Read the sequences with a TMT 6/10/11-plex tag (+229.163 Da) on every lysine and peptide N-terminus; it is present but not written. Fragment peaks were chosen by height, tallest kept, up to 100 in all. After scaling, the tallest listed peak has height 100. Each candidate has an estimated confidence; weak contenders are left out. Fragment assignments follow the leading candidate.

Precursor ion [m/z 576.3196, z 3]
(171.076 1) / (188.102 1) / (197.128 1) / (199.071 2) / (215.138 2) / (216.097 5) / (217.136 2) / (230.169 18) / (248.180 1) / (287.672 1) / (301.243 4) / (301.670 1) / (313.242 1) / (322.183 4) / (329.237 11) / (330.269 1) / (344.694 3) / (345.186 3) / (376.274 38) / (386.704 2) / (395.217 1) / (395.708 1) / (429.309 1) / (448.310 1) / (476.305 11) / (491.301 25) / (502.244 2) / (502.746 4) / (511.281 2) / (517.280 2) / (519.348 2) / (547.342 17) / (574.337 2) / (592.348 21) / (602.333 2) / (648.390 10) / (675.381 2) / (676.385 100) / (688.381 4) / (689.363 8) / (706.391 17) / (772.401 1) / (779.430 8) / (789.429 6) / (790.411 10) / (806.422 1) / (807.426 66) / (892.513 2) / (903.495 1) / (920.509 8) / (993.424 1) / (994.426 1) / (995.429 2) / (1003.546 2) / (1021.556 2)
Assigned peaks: int(TN-CO) 188.10; int(IT-H2O) 197.13; int(IT) 215.14; int(TN) 216.10; cleaved tag 230.17; y3-H2O++ 287.67; a1 301.24; b1 329.24; y4-H2O++ 344.69; y4-NH3++ 345.19; y1 376.27; y5-H2O++ 395.22; y5-NH3++ 395.71; a2 448.31; b2 476.31; y2 491.30; y7-H2O++ 517.28; a3 519.35; b3 547.34; y3-H2O 574.34; y3 592.35; a4 648.39; b4 676.39; y4-H2O 688.38; y4-NH3 689.36; y4 706.39; a5 779.43; y5-NH3 790.41; b5 807.43; a6 892.51; y6-NH3 903.50; b6 920.51; b7-H2O 1003.55; b7 1021.56
Possible identities:
* VFAEMITNTDK: 99%
Chemical formula: C71[13C]8H129N15[15N]2O23S
Bonds covered: 10 of 10
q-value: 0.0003
Protein: Apoptosis inhibitor 5 homolog (cass, Q9V431)
Order taken from the database: none

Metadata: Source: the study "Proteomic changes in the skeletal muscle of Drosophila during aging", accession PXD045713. Sample species: Drosophila melanogaster. The sample: run type: fraction series; strain: w1118; material: thorax (skeletal muscle), male; mixed conditions: age 1 week and 8 weeks; fraction: 4. Peptides were generated by digestion with trypsin. Instrument = Orbitrap Fusion; fragmentation = HCD.